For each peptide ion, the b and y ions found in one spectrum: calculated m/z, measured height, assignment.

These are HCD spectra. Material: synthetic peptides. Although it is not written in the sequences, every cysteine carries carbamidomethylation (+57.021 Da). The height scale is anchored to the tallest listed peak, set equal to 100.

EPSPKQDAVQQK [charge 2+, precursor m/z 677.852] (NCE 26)
147.113	6	y1
275.171	11	y2
403.230	9	y3
521.288	26	y9^2
564.804	37	y10^2
573.336	11	y5
613.330	100	y11^2
688.362	6	y6
782.368	6	b7
816.421	9	y7
952.473	6	b9
1041.569	14	y9
1080.532	6	b10
1128.601	6	y10
1208.591	3	b11

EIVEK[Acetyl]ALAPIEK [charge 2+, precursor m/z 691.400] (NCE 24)
147.113	9	y1
243.134	34	b2
276.155	10	y2
342.202	13	b3
389.239	2	y3
413.239	1	b7^2
456.282	13	y8^2
471.245	8	b4
486.292	100	y4
520.803	22	y9^2
557.329	66	y5
570.337	54	y10^2
626.879	2	y11^2
641.350	13	b5
670.413	44	y6
712.388	20	b6
741.451	77	y7
825.472	17	b7
896.509	24	b8
911.556	38	y8
993.562	2	b9
1040.599	50	y9
1139.667	33	y10
1235.688	2	b11

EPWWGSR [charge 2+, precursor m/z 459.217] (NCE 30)
175.119	10	y1
262.151	9	y2
319.172	100	y3
346.169	6	y5^2
394.696	9	y6^2
505.252	84	y4
691.331	57	y5
788.384	2	y6

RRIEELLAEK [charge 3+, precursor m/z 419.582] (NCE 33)
147.113	31	y1
157.108	2	b2^2
276.155	7	y2
278.172	10	b4^2
342.693	59	b5^2
347.193	6	y3
399.235	65	b6^2
455.777	100	b7^2
460.277	4	y4
491.296	70	b8^2
555.336	3	b4
555.817	34	b9^2
684.379	4	b5
797.463	9	b6
910.547	6	b7
981.584	4	b8

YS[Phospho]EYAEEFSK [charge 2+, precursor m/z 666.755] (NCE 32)
147.113	16	y1
234.145	43	y2
331.069	11	b2
381.213	52	y3
437.203	5	y7^2
510.256	43	y4
639.298	52	y5
710.336	100	y6
873.399	83	y7
1002.441	22	y8
1169.440	10	y9

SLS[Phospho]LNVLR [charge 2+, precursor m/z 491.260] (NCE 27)
175.119	19	y1
201.123	51	b2
288.203	24	y2
368.122	10	b3
387.271	24	y3
447.744	5	y7^2
501.314	90	y4
614.398	37	y5
694.317	2	b6
781.397	100	y6

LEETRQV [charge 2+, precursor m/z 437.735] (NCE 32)
118.086	4	y1
243.134	24	b2
246.145	3	y2
402.246	6	y3
503.294	37	y4
629.325	2	b5
632.336	100	y5
761.379	71	y6

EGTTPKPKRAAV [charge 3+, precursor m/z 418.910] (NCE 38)
118.086	2	y1
321.208	8	y6^2
385.256	7	y7^2
416.262	4	y4
433.782	10	y8^2
484.306	3	y9^2
544.357	7	y5
563.341	1	y11^2
641.409	100	y6
769.504	8	y7
866.557	9	y8